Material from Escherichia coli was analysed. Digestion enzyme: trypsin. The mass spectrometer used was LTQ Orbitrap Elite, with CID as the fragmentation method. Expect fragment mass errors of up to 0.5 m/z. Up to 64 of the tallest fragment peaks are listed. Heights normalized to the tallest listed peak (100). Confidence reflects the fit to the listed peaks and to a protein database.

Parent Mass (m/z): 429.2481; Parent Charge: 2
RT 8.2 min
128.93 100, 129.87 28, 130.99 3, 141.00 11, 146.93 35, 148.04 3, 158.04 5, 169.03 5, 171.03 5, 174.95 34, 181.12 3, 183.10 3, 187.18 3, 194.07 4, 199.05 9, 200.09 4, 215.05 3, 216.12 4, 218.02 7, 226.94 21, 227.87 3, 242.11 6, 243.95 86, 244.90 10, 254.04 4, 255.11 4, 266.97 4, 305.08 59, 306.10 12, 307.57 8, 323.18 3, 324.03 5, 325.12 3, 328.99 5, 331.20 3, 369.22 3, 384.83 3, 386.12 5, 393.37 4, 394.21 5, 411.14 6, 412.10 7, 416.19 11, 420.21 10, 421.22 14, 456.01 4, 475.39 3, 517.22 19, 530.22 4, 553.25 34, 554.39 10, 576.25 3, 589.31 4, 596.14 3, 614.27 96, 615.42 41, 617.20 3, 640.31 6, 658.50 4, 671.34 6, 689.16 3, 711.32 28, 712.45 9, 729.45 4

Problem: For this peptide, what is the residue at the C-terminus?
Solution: Residue: lysine (K).

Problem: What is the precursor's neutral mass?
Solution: First m/z − 1.00728, then × 2: 856.482 Da.

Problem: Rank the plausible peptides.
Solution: APLRDSAK 99%

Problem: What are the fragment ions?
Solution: 141.00 [a2], 146.93 [y1], 169.03 [b2], 218.02 [y2], 254.04 [a3], 305.08 [y3], 421.22 [b4-NH3], 553.25 [b5], 554.39 [b5 iso1], 576.25 [y5], 640.31 [b6], 671.34 [y6-H2O], 711.32 [b7], 712.45 [b7 iso1]

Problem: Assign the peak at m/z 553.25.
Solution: The peak at m/z 553.25 is assigned to b5, which represents the first 5 residues (APLRD), charge 1+.

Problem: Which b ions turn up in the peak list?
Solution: b2, b5, b6 and b7.

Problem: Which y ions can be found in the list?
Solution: y1, y2, y3 and y5.

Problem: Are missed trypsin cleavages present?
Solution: 1, after R4.